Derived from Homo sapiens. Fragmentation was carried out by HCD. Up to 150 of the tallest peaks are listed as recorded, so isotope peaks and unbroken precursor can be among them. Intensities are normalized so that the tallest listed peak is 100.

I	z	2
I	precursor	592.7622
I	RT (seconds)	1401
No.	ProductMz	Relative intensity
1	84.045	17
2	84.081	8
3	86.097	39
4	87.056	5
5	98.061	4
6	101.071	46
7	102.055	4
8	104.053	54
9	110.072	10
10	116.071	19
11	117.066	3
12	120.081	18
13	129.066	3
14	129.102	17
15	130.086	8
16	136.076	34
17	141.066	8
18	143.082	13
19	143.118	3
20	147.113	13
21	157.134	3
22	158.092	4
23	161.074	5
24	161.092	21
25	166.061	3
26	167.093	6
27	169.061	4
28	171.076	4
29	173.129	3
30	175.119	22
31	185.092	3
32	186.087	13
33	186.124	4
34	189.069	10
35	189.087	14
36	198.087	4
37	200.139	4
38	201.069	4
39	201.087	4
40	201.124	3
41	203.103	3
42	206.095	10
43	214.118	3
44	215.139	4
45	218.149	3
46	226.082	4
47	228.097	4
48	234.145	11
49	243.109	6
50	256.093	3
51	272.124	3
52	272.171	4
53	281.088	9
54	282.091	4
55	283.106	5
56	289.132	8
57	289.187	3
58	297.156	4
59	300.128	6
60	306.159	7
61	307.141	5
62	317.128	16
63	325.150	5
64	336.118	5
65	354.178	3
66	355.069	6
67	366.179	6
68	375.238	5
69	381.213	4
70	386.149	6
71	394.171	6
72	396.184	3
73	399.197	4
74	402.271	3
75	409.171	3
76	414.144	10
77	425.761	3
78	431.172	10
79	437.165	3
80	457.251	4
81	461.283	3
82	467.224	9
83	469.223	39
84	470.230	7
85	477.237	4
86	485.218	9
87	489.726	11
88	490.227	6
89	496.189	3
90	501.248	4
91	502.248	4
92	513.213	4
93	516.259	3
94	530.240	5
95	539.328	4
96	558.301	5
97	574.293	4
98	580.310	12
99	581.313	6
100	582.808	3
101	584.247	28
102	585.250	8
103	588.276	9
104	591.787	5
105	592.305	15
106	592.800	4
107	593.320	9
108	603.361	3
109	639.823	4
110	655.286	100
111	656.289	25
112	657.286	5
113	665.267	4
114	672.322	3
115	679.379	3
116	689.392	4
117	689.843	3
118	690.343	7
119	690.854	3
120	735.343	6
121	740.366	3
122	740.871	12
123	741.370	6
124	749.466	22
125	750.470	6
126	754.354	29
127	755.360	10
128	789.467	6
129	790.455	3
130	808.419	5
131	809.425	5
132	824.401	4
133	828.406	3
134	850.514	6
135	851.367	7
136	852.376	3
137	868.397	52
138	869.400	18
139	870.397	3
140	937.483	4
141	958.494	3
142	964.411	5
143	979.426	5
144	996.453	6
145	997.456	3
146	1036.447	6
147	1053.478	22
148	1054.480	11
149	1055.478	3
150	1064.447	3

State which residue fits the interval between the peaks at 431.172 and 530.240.
It works out to 99.068, which fits valine (V) (residue mass 99.068).

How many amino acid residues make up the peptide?
10 residues.

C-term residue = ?
R = arginine.

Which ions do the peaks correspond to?
| m/z | ion |
|---|---|
| 655.286 | y5+ |
| 104.053 | immonium M |
| 868.397 | y7+ |
| 101.071 | immonium Q |
| 469.223 | y3+ |
| 136.076 | immonium Y |
| 754.354 | y6+ |
| 584.247 | y4+ |
| 656.289 | y5+ 13C |
| 1053.478 | y9+ |
| 175.119 | y1+ |
| 869.400 | y7+ 13C |
| 84.045 | immonium Q-NH3 |
| 317.128 | b3+ |
| 186.087 | int. GQ |
| 1054.480 | y9+ 13C |
| 489.726 | y8-H2O++ |
| 414.144 | b4-NH3+ |
| 755.360 | y6+ 13C |
| 431.172 | b4+ |
| 189.069 | b2+ |
| 289.132 | a3+ |
| 585.250 | y4+ 13C |
| 851.367 | y7-NH3+ |
| 306.159 | y2+ |
| 470.230 | y3+ 13C |
| 1036.447 | y9-NH3+ |
| 300.128 | int. GQN |
| 490.227 | y8-H2O++ 13C |
| 996.453 | y8+ |
| 243.109 | int. QN |
| 530.240 | b5+ |
| 161.074 | a2+ |
| 657.286 | y5+ 13C2 |
| 87.056 | immonium N |
| 979.426 | y8-NH3+ |
| 186.124 | int. NV-CO |
| 158.092 | y1-NH3+ |
| 399.197 | int. GQNV |
| 513.213 | b5-NH3+ |
| 870.397 | y7+ 13C2 |
| 997.456 | y8+ 13C |
| 214.118 | int. NV |
| 852.376 | y7-NH3+ 13C |
| 1055.478 | y9+ 13C2 |

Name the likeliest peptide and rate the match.
#1 MGQNVADYMR (99%)

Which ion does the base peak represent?
m/z 655.286 is due to y5+, that is, the last 5 residues (ADYMR), charge 1+.

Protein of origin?
Large ribosomal subunit protein uL18 (RPL5, P46777), residues 200 to 209.